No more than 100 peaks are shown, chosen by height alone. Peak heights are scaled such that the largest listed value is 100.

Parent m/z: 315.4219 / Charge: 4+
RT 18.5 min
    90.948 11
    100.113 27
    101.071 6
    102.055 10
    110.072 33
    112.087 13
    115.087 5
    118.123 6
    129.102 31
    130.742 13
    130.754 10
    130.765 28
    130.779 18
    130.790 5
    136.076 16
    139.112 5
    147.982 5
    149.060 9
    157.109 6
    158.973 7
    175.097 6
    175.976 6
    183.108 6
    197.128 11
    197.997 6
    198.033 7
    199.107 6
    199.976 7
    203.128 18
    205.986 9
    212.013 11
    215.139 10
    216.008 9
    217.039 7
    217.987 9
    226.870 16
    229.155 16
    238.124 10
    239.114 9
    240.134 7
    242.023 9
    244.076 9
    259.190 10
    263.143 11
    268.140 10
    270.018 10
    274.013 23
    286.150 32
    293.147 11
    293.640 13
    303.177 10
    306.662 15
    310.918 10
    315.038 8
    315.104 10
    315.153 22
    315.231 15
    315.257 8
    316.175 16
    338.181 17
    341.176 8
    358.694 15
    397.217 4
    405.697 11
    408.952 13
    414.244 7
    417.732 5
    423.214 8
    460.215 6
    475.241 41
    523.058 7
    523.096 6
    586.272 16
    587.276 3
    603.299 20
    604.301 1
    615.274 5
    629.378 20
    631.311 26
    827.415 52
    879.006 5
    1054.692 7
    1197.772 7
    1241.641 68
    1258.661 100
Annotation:
y2	338.18
y3	475.24
y3++	238.12
y4	603.30
y5++	358.69
y6++	423.21
b2	286.15
b3	414.24
y4-NH3	586.27
y4-NH3++	293.64
y6-H2O	827.42
b2-H2O	268.14
b3-NH3	397.22
b4-H2O++	263.14
p-H2O++++	310.92
p	1258.66
Imm-Q	101.07
Imm-E	102.06
Imm-H	110.07
Imm-R-NH3	112.09
Imm-Y	136.08
y4-NH3 13C	587.28
y4 13C	604.30
Possible identities:
1. REKELQHRY, confident, 99%
Molecular formula: C54H87N19O16 | Calculated monoisotopic mass: 1257.6578 Da | Mass error: +0.5 ppm | Explained intensity: 38% | Protein match: Cell division cycle 5-like protein (CDC5L, Q99459) | Precursor neutral mass: 1257.658 Da

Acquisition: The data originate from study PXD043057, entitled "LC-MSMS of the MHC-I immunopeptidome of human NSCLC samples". Sample species: Homo sapiens. Recorded for this sample: material: lung tumor tissue; clinical group: non-small cell lung carcinoma; extract: MHC class I immunoprecipitation (W6/32), eluted peptides. The peptides were analyzed without enzymatic digestion. Data were collected on orbitrap.